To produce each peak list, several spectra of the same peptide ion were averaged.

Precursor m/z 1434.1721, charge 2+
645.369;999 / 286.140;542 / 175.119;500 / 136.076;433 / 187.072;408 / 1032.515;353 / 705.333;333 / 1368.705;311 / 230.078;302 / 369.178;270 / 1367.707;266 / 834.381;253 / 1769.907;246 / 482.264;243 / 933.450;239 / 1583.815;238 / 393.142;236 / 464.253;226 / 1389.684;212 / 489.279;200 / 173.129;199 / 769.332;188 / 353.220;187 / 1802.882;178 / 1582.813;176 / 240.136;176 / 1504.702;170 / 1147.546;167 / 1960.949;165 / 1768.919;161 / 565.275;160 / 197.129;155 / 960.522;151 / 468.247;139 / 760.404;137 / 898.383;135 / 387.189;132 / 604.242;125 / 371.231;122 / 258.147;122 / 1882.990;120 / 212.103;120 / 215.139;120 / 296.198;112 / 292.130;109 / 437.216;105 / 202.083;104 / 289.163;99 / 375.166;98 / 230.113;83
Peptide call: NDYQTYAELSVTN[Deamidated]PYFTVDGVSLGGR
Confidence in the match: 90%
Modified residues: deamidation on N13
Calculated monoisotopic mass: 2866.3297 Da
Organism: Escherichia coli
Stretches of unproven order: N1-D2, Q4-E8, S10-V11, T12-N13, P14-F16, T17-V18, G20-V21, S22-L23
Labelled peaks:
136.076 → immonium Y
175.119 → y1+
202.083 → a2+
230.078 → b2+
240.136 → int. SLG-H2O
258.147 → int. SLG
289.163 → y3+
393.142 → b3+
489.279 → y5+
604.242 → b5-H2O+
645.369 → y7+
760.404 → y8+
933.450 → y18-NH3++
960.522 → y10+
1367.707 → y13+
1368.705 → y13+ isotope
1583.815 → y15+
1769.907 → y17+
1882.990 → y18+

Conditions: The sample derives from Escherichia coli. Fragmentation mode: HCD.